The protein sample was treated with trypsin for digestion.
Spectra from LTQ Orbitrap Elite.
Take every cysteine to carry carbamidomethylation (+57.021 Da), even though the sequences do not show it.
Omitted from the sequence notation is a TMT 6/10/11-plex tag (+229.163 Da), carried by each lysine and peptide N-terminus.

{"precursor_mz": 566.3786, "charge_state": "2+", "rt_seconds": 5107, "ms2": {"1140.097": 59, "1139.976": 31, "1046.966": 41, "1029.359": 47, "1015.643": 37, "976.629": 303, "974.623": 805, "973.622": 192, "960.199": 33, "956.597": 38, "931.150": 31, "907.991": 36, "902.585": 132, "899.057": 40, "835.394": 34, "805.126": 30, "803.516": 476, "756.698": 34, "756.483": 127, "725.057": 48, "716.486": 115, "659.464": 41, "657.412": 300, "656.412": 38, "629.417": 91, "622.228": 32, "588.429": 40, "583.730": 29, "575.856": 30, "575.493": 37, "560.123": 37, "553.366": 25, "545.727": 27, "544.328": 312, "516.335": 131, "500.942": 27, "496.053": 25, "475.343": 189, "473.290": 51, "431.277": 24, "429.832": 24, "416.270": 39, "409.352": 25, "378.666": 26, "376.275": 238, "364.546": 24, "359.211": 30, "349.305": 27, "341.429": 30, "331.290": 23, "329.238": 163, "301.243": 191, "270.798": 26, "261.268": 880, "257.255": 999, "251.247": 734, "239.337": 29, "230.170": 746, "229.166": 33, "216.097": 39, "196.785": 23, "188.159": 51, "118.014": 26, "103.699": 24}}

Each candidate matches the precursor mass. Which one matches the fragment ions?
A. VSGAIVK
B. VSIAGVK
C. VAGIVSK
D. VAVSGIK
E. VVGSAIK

It's A: VSGAIVK. Matched b and y ion counts: 12 for A, 8 for B, 4 for C, 4 for D and 4 for E.

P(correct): 99%
Annotation: 376.275 (y1), 475.343 (y2), 588.429 (y3), 659.464 (y4), 716.486 (y5), 803.516 (y6), 329.238 (b1), 416.270 (b2), 473.290 (b3), 544.328 (b4), 657.412 (b5), 756.483 (b6), 301.243 (a1), 516.335 (a4), 629.417 (a5), 216.097 (int. SGA), 230.170 (whole tag)